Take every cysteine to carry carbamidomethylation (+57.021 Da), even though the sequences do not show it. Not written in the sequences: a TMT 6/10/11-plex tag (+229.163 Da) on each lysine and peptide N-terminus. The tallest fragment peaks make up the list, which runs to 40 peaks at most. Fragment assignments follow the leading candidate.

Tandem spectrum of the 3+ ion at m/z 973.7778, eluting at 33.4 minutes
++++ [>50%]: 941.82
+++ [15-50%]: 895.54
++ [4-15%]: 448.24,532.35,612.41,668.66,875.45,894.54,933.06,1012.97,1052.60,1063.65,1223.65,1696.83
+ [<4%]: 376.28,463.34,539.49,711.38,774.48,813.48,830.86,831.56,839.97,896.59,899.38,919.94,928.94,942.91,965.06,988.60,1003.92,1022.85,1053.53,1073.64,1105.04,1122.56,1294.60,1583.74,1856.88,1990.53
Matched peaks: y1 = 376.28 | y2 = 463.34 | y4 = 711.38 | y6 = 895.54 | y6 2+ = 448.24 | y8 = 1063.65 | y8 2+ = 532.35 | y9 = 1223.65 | y9 2+ = 612.41 | y17 2+ = 1022.85 | b7 = 774.48 | b8 = 875.45 | b10 = 1122.56 | b12 = 1294.60 | b15 = 1583.74 | b16 = 1696.83 | b17 = 1856.88 | b17 2+ = 928.94 | b19 2+ = 1012.97 | b16-H2O 2+ = 839.97 | b17-H2O 2+ = 919.94 | b19-H2O 2+ = 1003.92 | b20-H2O 2+ = 1052.60 | y6 M+1 = 896.59
Best match: GGAGNTSTSCGDSN[Deamidated]SICPAPSTM[Oxidation]SK, 0.85
Calculated monoisotopic mass: 2918.3098 Da
Error: +0.6 ppm
Matched intensity: 46%
Backbone bonds with an ion: 11 of 24
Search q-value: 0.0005
From protein: Ribose-5-phosphate isomerase (RPIA, P49247)
Residues: 53-77
Organism: Homo sapiens
Observed mass: 2918.312 Da
Residues the ladder does not order: G1-S7, S9-C10, G11-D12, S13-S15, P18-A19, P20-S21, T22-M23

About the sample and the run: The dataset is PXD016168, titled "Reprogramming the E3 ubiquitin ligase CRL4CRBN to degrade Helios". This one is from Homo sapiens. Sample conditions: run type: fraction series; strain: Jurkat; material: cells; health: T-cell acute lymphoblastic leukemia cell line; time: 4 hours; tmt channels: vehicle (DMSO) x3, ALV1 1 µM, ALV2 1 µM; fraction: 17. The protease here was trypsin. Mass spectrometer: Orbitrap Fusion Lumos. Fragmentation method: CID. Fragments were measured at unit resolution, so match them within 0.5 m/z.